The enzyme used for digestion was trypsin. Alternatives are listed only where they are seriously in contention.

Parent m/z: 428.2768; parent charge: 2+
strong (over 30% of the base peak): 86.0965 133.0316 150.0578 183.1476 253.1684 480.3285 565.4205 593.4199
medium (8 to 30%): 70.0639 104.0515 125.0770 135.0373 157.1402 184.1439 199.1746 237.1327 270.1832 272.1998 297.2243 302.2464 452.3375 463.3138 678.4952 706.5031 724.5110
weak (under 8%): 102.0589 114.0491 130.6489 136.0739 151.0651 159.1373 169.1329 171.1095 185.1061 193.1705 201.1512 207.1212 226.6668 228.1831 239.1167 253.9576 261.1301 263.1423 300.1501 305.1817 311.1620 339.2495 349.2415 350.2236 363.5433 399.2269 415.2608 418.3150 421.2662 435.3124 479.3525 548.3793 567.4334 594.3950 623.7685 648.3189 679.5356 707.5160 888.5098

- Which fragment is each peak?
  imm P 70.0639
imm L/I 86.0965
imm M 104.0515
y1+ 150.0578
b2-NH3+ 253.1684
y2+ 263.1423
b2+ 270.1832
a3+ 339.2495
b3-H2O+ 349.2415
b3-NH3+ 350.2236
a4+ 452.3375
b4-NH3+ 463.3138
b4+ 480.3285
a5+ 565.4205
b5+ 593.4199
a6+ 678.4952
b6+ 706.5031
b6+ isotope 707.5160

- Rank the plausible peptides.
  IRPILLM (98%)